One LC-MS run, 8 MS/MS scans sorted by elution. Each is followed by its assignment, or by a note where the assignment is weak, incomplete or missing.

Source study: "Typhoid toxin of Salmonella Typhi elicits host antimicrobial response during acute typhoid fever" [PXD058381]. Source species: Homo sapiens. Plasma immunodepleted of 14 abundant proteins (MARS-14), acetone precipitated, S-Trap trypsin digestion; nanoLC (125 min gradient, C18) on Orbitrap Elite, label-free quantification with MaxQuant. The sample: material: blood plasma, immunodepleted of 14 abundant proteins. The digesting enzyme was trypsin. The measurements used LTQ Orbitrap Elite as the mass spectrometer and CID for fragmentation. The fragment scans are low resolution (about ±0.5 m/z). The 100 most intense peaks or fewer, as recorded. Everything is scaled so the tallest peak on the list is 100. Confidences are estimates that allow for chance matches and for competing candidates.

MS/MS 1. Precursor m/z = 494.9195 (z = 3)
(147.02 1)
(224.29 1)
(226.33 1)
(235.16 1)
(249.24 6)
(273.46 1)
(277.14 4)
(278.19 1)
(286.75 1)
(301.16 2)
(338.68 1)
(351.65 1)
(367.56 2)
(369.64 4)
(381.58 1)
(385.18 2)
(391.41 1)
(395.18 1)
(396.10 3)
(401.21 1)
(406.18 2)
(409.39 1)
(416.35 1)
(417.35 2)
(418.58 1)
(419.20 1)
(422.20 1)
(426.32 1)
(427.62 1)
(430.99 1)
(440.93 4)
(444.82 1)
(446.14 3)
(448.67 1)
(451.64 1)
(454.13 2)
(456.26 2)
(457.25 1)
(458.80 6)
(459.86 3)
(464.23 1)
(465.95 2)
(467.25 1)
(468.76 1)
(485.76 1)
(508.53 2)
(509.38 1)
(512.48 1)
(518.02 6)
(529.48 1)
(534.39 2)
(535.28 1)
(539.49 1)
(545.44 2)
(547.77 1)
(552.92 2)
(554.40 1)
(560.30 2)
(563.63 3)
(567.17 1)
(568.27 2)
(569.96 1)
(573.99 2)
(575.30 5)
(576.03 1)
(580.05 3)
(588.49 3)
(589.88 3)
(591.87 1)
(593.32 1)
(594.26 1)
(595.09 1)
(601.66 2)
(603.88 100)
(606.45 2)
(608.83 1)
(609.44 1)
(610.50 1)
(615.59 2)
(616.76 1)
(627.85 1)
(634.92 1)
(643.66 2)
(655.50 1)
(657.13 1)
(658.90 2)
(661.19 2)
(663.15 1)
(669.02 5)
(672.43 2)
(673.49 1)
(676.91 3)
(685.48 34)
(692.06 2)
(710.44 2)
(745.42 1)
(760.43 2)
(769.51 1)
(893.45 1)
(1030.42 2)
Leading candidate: IYGN[Deamidated]QDTSSQLKK [weak, 60%] / IYGNQ[Deamidated]DTSSQLKK [very weak, 35%]
The fragments leave the site open.
Measured neutral mass: 1481.737 Da
Fragment matches (best match): 603.88 -> y11++; 685.48 -> y12++; 518.02 -> y9++; 249.24 -> a2+; 669.02 -> b12++; 575.30 -> y10++; 440.93 -> b8++; 277.14 -> b2+; 396.10 -> y7++; 560.30 -> b5-NH3+

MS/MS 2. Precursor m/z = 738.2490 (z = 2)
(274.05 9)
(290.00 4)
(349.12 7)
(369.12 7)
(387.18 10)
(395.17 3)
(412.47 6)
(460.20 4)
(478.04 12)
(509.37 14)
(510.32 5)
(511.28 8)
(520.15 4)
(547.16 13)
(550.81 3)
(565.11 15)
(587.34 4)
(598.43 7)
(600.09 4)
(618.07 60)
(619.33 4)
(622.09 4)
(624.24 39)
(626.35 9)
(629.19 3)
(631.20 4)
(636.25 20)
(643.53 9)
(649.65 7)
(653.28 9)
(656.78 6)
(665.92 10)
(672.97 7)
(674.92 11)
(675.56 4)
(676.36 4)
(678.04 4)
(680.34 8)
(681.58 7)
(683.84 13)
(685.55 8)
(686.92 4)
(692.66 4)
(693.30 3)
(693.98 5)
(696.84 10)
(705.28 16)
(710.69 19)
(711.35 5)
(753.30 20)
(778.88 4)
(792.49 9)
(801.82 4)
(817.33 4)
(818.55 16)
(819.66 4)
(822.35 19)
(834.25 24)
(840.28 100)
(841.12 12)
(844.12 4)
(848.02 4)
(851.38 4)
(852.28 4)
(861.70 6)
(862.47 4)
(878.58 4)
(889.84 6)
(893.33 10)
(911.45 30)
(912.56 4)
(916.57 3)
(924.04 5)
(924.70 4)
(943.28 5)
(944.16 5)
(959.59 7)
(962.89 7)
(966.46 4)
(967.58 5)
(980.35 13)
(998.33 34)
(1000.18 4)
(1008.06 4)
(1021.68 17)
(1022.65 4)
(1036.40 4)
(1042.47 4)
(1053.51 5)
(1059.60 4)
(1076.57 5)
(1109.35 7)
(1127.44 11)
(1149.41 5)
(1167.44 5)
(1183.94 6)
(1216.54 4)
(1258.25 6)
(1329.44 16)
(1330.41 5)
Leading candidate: [Formyl]-C[Carbamidomethyl]C[Carbamidomethyl]ESASEDC[Carbamidomethyl]MAK [strong, 90%]
Modified residues: formylation on the N-terminus, carbamidomethylation on C1, carbamidomethylation on C2 and carbamidomethylation on C9; Monoisotopic mass: 1474.4833 Da; Bonds covered: 8 of 11; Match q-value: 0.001; Measured neutral mass: 1474.483 Da
Fragment matches: 840.28 -> y7+; 618.07 -> b5-H2O+; 624.24 -> y5+; 998.33 -> y9+; 911.45 -> y8+; 834.25 -> b7-H2O+; 753.30 -> y6+; 636.25 -> b5+; 822.35 -> y7-H2O+; 1329.44 -> b11+; 705.28 -> b6-H2O+; 565.11 -> b4+; 509.37 -> y4+; 547.16 -> b4-H2O+; 980.35 -> y9-H2O+; 478.04 -> b3+; 841.12 -> y7+ isotope; 1127.44 -> y10+ or b9+; 893.33 -> y8-H2O+; 1258.25 -> b10+; 1330.41 -> b11+ isotope; 510.32 -> y4+ isotope; 852.28 -> b7+; 912.56 -> y8+ isotope; 460.20 -> b3-H2O+

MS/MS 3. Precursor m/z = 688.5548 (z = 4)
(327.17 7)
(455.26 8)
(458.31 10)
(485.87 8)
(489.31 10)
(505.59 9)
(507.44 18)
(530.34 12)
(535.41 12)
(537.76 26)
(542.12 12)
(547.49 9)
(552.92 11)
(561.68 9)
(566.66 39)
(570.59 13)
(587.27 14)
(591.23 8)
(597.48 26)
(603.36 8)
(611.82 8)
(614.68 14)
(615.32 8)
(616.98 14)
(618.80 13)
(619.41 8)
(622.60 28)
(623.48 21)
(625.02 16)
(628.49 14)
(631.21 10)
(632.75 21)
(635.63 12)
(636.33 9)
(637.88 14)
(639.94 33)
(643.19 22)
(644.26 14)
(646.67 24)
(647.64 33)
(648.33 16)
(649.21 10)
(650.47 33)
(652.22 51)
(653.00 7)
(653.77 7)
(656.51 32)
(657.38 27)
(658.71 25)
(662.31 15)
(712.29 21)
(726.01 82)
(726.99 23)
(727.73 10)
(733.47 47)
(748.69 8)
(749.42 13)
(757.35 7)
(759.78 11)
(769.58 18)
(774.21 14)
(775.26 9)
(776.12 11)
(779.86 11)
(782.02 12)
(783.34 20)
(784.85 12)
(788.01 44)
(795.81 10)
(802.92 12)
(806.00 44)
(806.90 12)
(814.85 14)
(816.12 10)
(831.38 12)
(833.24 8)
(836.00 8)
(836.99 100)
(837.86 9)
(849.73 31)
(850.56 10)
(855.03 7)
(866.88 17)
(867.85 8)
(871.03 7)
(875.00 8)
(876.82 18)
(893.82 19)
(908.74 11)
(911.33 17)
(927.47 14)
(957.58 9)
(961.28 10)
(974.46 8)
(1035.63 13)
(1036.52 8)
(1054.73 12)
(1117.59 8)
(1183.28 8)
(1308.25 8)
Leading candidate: ELFYKADGESC[Carbamidomethyl]SASMM[Oxidation]YQEGKFR isolated at M+1 [strong, 85%] / ELFYKADGESC[Carbamidomethyl]SASM[Oxidation]MYQEGKFR isolated at M+1 [very weak, 15%]
The fragments leave the site open.
Modified residues: carbamidomethylation on C11 and oxidation on M16; Monoisotopic mass: 2749.1822 Da; Bonds covered: 11 of 22; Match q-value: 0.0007; Measured neutral mass: 2750.190 Da (M+1 peak)
Fragment matches (best match): 836.99 -> y21+++; 726.01 -> y12++; 733.47 -> y19+++; 788.01 -> y20+++; 806.00 -> y13++; 566.66 -> y14+++; 849.73 -> y14++; 537.76 -> y8++ or y13+++; 507.44 -> y4+; 927.47 -> y7+; 1035.63 -> y18++; 489.31 -> y4-H2O+; 636.33 -> y5+; 603.36 -> y9++; 619.41 -> y5-NH3+

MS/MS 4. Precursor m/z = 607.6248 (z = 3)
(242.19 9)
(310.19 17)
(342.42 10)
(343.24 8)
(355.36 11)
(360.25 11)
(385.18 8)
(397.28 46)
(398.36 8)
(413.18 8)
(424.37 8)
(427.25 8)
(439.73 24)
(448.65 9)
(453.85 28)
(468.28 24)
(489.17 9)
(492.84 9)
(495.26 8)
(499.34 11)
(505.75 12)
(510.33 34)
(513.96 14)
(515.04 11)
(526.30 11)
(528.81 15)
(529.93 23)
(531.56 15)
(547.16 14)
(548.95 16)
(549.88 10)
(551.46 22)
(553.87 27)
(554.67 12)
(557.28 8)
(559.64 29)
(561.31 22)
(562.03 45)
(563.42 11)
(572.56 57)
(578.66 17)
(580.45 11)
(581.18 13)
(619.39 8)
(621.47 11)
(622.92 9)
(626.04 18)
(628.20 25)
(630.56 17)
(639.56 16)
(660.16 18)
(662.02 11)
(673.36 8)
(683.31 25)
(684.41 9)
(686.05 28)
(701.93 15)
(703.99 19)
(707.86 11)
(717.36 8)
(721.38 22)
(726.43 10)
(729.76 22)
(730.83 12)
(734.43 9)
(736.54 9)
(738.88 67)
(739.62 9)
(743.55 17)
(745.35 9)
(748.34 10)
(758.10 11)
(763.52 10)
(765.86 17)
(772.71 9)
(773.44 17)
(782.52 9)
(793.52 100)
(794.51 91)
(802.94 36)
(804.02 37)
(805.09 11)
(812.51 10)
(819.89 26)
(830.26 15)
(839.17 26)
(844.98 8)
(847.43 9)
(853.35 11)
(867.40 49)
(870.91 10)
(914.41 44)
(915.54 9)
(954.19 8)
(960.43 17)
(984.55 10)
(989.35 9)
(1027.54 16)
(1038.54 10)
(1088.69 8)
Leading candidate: SGAQ[Ammonia-loss]ATWTELPWPHEK [weak, 60%]
Measured neutral mass: 1819.853 Da
Fragment matches: 793.52 -> y6+; 867.40 -> y15++; 397.28 -> y6++; 510.33 -> y4+; 839.17 -> y14++; 773.44 -> b14++; 563.42 -> b11++; 662.02 -> y10++; 413.18 -> y3+

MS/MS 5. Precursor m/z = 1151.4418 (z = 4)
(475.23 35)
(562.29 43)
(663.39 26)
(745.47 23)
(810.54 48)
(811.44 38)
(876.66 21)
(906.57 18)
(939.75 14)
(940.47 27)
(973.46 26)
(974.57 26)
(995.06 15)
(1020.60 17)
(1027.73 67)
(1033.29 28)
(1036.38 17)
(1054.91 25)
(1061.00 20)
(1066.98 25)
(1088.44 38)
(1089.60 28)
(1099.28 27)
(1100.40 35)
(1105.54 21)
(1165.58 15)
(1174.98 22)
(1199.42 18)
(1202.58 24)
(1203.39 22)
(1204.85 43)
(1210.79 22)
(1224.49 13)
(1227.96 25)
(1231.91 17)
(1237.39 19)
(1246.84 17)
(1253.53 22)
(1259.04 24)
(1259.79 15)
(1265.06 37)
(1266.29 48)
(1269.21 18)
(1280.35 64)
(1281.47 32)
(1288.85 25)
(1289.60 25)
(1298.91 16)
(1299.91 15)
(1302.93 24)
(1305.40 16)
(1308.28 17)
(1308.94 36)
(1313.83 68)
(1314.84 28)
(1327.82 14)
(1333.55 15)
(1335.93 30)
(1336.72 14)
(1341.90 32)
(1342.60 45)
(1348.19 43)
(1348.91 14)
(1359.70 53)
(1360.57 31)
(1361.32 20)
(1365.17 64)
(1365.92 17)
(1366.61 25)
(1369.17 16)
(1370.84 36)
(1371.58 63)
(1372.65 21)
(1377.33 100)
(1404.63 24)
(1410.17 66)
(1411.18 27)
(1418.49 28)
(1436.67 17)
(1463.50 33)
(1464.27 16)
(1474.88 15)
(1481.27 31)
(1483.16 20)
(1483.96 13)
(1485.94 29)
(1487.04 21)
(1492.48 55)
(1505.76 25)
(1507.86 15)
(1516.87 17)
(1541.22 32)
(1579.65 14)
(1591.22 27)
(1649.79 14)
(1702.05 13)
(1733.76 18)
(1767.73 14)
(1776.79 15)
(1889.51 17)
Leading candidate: Q[Deamidated]SGSEC[Carbamidomethyl]IC[Carbamidomethyl]MSPEEDC[Carbamidomethyl]SHHSEDLC[Carbamidomethyl]VFDTDSNDYFTSPAC[Carbamidomethyl]K [weak, 50%] / QSGSEC[Carbamidomethyl]IC[Carbamidomethyl]MSPEEDC[Carbamidomethyl]SHHSEDLC[Carbamidomethyl]VFDTDSNDYFTSPAC[Carbamidomethyl]K isolated at M+1 [very weak, 30%]
The 1 Da shift has two readings: isotope or deamidation.
Measured neutral mass: 4601.738 Da
Fragment matches (best match): 1492.48 -> b25++; 810.54 -> y7+; 1348.19 -> b34+++; 562.29 -> y5+; 1088.44 -> y9+; 475.23 -> y4+; 1418.49 -> b24++; 1089.60 -> y9+ isotope; 1591.22 -> b27-H2O++; 973.46 -> y8+; 663.39 -> y6+; 1505.76 -> y13+; 1066.98 -> b18++; 1289.60 -> y11+; 1288.85 -> b22++; 1202.58 -> y10+; 1404.63 -> y12+; 1174.98 -> b20++; 1203.39 -> y10+ isotope; 1483.16 -> b25-H2O++; 1036.38 -> b9-H2O+ or y26+++; 1369.17 -> b23++; 1767.73 -> y15+

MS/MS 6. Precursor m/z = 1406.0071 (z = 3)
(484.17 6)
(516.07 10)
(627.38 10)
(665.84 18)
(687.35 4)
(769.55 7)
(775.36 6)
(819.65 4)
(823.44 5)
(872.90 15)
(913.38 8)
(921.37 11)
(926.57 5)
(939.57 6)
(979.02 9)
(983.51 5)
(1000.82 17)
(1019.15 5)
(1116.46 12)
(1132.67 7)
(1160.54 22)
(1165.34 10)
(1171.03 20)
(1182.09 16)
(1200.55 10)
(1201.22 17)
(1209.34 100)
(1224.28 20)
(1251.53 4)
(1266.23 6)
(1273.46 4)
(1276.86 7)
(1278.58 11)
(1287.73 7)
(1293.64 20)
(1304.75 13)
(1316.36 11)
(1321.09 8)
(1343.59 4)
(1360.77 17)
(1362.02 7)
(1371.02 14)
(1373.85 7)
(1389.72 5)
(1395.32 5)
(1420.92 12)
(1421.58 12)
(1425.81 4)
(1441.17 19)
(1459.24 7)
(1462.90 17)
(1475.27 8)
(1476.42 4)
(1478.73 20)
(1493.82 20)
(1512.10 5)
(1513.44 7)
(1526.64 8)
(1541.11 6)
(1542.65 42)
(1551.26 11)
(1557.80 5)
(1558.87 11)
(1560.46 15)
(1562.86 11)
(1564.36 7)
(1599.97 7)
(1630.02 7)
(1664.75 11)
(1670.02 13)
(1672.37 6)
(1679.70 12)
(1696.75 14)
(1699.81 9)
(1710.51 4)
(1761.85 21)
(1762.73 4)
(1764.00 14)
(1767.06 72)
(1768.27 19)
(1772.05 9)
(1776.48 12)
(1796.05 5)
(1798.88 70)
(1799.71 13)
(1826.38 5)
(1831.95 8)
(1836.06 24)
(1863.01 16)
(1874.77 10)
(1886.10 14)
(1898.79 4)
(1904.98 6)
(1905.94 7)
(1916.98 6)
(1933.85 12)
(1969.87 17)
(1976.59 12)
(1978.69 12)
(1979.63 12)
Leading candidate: TPFVTHPGYDTGNGIQLPGTSGQQPSVGQQMIFEEHGFR isolated at M+1 [moderate, 70%] / TPFVTHPGYDTGN[Deamidated]GIQLPGTSGQQPSVGQQMIFEEHGFR [very weak, 10%]
Measured neutral mass: 4214.999 Da (M+1 peak)
Fragment matches (best match): 1209.34 -> y22++; 1767.06 -> y33++; 1798.88 -> b17+; 1160.54 -> y21++; 1761.85 -> y15+; 1478.73 -> y12+; 1224.28 -> y34+++; 1293.64 -> y10+; 1000.82 -> y28+++; 1462.90 -> y27-H2O++; 1886.10 -> y35++; 1799.71 -> b17+ isotope; 1421.58 -> y11+; 1664.75 -> y14+; 921.37 -> y7+; 627.38 -> y5-H2O+; 1826.38 -> y34-H2O++; 1557.80 -> b15+; 1762.73 -> y15+ isotope

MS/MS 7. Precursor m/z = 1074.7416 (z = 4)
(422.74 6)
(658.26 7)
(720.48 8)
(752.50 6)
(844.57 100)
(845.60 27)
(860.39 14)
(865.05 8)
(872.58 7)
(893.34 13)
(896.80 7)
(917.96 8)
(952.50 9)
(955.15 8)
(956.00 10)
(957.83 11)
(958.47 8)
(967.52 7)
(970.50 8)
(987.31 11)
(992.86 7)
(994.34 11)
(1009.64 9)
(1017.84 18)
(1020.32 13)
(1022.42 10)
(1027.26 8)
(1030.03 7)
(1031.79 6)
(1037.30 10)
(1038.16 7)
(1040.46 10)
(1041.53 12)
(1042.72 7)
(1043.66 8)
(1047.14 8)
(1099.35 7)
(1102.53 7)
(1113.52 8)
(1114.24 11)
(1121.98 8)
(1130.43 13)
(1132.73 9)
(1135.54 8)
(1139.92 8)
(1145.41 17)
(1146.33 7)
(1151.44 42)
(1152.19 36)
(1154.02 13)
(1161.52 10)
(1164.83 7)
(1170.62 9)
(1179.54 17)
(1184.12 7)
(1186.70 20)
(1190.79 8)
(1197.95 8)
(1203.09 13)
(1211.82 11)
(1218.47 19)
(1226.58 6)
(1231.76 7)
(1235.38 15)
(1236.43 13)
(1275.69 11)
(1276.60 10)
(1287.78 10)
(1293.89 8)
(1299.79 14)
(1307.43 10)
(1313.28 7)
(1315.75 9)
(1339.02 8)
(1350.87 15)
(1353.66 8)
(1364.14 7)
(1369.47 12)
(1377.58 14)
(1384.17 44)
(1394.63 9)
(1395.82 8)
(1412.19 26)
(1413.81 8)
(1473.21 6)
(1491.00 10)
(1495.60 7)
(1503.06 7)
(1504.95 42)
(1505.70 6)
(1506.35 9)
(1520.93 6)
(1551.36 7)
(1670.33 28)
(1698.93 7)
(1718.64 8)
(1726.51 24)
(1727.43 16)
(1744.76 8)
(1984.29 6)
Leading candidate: AVYTC[Carbamidomethyl]NEGYQLLGEINYREC[Carbamidomethyl]DTDGWTNDIPIC[Carbamidomethyl]EVVK isolated at M+1 [moderate, 80%]
Measured neutral mass: 4294.937 Da (M+1 peak)
Fragment matches: 844.57 -> y7+; 1504.95 -> b25++; 845.60 -> y7+ isotope; 1726.51 -> b29++; 1186.70 -> y10+ or b10+; 1299.79 -> b11+; 1154.02 -> y19++; 1041.53 -> b9-NH3+; 957.83 -> y8+; 1040.46 -> b9-H2O+; 1287.78 -> y11+; 1394.63 -> b12-H2O+; 1413.81 -> y23++; 1395.82 -> b12-H2O+ isotope; 1042.72 -> b9-NH3+ isotope; 422.74 -> y7++

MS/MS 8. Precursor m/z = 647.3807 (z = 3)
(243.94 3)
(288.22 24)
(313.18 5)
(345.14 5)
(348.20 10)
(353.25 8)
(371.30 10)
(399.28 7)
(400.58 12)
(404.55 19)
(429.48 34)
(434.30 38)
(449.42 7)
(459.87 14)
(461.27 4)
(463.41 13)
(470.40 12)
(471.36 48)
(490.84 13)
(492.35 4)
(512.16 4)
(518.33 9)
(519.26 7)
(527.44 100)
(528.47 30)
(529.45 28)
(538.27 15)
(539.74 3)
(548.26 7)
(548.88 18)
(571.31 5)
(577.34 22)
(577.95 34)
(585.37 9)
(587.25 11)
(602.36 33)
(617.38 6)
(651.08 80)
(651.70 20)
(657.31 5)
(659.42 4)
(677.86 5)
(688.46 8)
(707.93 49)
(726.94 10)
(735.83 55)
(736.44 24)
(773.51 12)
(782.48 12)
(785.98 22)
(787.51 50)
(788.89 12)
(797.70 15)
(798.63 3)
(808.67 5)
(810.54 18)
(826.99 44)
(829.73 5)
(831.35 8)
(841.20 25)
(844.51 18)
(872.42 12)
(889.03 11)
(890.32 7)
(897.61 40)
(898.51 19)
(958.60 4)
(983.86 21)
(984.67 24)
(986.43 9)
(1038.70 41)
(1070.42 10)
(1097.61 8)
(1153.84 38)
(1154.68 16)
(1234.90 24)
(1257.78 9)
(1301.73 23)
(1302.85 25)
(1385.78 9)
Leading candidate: [Formyl]-TTIEKPVWLGFLGPIIK [strong, 85%]
Modified residues: formylation on the N-terminus; Monoisotopic mass: 1939.1183 Da; Bonds covered: 9 of 16; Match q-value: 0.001; Measured neutral mass: 1939.120 Da
Fragment matches: 527.44 -> y5+; 651.08 -> b11++; 735.83 -> b13++; 787.51 -> y7+; 897.61 -> b16++; 1153.84 -> b10+; 528.47 -> y5+ isotope; 841.20 -> b15++; 577.34 -> b10++; 844.51 -> y8+; 548.88 -> b9++; 1154.68 -> b10+ isotope; 470.40 -> y4+; 726.94 -> b13-H2O++; 399.28 -> b7++; 492.35 -> b8++